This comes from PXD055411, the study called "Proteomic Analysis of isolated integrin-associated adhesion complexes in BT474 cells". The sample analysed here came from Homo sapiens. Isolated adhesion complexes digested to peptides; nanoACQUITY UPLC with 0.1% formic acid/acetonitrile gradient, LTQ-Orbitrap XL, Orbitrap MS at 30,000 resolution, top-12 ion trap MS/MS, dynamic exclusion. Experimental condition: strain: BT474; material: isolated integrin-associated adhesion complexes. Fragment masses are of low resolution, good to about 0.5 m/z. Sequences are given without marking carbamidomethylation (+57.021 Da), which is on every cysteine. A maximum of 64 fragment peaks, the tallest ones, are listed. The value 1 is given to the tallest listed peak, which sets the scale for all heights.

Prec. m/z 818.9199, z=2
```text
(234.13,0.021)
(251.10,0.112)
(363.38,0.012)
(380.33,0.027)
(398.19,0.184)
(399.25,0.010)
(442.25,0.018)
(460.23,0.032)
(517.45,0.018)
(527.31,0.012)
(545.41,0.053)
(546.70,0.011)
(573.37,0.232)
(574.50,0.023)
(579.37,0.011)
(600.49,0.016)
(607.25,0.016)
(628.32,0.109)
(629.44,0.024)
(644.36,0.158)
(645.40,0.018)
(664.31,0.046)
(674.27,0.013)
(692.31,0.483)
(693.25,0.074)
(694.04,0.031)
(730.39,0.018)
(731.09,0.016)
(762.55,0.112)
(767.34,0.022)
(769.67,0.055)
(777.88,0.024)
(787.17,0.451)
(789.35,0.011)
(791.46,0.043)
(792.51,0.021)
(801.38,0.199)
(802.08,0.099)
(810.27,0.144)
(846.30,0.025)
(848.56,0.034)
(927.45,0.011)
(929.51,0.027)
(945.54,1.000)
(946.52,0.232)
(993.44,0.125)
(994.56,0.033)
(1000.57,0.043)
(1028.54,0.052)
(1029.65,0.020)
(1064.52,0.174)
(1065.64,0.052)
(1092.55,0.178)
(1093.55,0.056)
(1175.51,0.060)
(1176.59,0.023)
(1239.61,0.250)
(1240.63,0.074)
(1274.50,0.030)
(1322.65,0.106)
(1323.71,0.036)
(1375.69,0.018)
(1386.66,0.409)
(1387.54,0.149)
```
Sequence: unassigned